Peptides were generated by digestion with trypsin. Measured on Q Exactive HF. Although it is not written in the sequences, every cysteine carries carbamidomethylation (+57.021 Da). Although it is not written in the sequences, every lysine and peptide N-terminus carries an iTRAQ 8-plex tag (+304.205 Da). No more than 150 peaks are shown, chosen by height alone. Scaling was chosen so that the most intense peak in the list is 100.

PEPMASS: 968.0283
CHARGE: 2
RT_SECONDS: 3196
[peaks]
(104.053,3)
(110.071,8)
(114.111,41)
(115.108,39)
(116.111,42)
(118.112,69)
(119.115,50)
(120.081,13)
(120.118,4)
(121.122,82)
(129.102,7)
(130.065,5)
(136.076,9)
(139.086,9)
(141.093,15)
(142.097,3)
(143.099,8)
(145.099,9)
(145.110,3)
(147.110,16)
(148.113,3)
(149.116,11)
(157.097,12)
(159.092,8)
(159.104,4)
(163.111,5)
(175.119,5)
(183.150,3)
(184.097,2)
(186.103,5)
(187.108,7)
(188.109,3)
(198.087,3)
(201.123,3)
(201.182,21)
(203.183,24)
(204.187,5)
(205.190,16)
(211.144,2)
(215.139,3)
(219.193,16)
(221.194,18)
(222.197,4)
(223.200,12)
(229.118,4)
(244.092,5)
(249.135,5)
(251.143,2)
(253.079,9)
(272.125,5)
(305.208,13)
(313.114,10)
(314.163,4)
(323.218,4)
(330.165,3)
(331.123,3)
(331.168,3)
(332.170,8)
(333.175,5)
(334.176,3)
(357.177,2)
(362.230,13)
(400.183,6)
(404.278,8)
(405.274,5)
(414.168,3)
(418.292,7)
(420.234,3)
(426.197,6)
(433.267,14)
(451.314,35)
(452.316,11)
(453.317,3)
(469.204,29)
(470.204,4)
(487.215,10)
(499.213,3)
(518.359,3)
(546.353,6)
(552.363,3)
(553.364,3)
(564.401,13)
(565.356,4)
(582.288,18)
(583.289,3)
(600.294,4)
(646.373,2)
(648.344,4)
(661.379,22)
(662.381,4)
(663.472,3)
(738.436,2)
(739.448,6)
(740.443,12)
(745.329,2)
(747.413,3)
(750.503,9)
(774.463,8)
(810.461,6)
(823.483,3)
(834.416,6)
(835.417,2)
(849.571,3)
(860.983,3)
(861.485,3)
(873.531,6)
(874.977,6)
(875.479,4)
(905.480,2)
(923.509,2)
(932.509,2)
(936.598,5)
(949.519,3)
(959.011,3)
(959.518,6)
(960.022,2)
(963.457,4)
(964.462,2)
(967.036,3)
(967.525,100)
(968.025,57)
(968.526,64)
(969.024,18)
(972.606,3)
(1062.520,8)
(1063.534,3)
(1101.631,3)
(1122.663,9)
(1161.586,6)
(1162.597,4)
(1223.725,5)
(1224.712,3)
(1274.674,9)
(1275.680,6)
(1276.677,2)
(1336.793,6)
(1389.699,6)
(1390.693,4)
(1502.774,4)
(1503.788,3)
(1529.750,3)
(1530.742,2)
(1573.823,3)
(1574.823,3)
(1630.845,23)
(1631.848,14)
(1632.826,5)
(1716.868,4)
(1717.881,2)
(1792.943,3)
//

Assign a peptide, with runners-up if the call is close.
GALDIVVENTFREPA
Confidence: 99%
Alternatives: nothing close

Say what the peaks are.
y2 (187.108), y7 (834.416), y8 (963.457), y9 (1062.520), y10 (1161.586), y11 (1274.674), y12 (1389.699), y13 (1502.774), y14 (1573.823), b1 (362.230), b2 (433.267), b3 (546.353), b4 (661.379), b5 (774.463), b6 (873.531), b7 (972.606), b8 (1101.631), b12^2 (810.461), b13^2 (874.977), b14^2 (923.509), a2 (405.274), a3 (518.359), p-18^2 (959.011), p-17^2 (959.518), p^2 (968.025), reporter (114.111), reporter (115.108), reporter (116.111), reporter (118.112), reporter (119.115), reporter (120.118), reporter (121.122), b4 M+1 (662.381), y7 M+1 (835.417), b13^2 M+1 (875.479), p-17^2 M+1 (960.022), y8 M+1 (964.462), p^2 M+1 (968.526), p^2 M+2 (969.024), y10 M+1 (1162.597), y11 M+1 (1275.680), y11 M+2 (1276.677), y12 M+1 (1390.693), y13 M+1 (1503.788), y14 M+1 (1574.823)

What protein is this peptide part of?
Beta-1,3-glucan-binding protein (P81182), residues 495 to 509; number of other genes with the same peptide: 1.

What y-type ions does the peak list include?
y2, y7, y8, y9, y10, y11, y12, y13 and y14.

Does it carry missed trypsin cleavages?
The number of missed sites is 1: after R12.